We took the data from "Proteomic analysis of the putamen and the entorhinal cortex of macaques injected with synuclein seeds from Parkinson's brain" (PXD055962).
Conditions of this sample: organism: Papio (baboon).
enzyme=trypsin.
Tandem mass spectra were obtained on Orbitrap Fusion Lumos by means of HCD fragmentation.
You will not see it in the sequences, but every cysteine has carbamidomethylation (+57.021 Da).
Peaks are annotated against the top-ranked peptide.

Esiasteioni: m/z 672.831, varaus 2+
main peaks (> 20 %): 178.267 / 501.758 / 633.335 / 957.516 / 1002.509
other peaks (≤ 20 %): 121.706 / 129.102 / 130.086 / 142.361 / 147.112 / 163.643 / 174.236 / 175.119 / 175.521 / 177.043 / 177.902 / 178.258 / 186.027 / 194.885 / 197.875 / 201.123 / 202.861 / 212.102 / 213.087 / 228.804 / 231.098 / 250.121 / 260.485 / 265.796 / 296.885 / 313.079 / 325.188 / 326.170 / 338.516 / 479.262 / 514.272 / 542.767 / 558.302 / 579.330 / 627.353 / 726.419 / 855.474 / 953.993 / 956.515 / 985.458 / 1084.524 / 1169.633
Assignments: y1 = 175.119, y4 = 514.272, y5 = 627.353, y6 = 726.419, y7 = 855.474, y8 = 956.515
Likeliest peptide: AGEMTEVLPNQR
Probability correct: 90%
Molecular formula: C55H93N17O20S | Matched intensity: 10% | Cleavages seen: 6 of 11 | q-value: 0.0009 | Source protein: SEC14 like lipid binding 2 (SEC14L2, A0A8I5NNI2) | Order not fixed by the main ion series: A1-M4, P9-Q11